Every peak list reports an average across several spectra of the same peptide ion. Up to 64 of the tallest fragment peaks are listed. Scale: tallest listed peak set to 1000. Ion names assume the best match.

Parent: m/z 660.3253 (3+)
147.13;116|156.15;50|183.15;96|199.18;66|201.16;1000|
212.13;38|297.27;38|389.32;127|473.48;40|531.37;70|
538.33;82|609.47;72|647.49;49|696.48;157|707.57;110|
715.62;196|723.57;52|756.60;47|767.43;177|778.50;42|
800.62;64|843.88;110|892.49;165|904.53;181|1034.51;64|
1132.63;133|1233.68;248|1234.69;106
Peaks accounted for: {"147.13": "y1", "201.16": "a2", "212.13": "b2-NH3", "538.33": "b10^2+", "696.48": "y6", "767.43": "y7", "843.88": "b16-H2O^2+ or b16-NH3^2+", "904.53": "y8", "1132.63": "y10", "1233.68": "y11", "1234.69": "y11 isotope"}
Interpretation: DLSGIM(ox)ITVEHAAFMAEK, 0.90
Elemental formula: C86H139N21O28S2
Theoretical neutral mass: 1977.9540 Da
Intensity explained: 64%
Backbone bonds with an ion: 6 of 17

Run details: The sample was sourced from Zea mays. The technique used to fragment the peptides was HCD. Fragment m/z values are accurate only to about 0.5.